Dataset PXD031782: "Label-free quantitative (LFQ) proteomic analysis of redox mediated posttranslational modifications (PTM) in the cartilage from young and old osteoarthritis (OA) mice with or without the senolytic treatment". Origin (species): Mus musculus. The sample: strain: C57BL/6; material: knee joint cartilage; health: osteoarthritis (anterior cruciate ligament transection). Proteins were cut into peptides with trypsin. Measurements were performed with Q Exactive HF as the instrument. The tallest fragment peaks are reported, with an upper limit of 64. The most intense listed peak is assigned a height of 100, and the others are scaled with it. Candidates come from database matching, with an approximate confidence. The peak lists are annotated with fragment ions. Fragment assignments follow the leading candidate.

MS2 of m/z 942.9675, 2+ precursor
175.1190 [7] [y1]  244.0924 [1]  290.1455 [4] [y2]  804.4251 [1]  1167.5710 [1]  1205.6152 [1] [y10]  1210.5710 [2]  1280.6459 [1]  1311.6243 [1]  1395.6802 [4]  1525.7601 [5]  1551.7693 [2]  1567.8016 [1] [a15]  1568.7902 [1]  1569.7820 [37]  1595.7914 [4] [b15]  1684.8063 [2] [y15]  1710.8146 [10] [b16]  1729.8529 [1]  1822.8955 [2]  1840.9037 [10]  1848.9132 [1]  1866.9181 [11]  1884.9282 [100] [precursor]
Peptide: LSDAGITPLFLTSQEDR and a sodium ion in place of a proton (+21.982 Da), position not fixed by the fragments
Reliability: 40%
Runners-up: AQSERIRTYNFTQDR, 15%
Observed mass: 1883.920 Da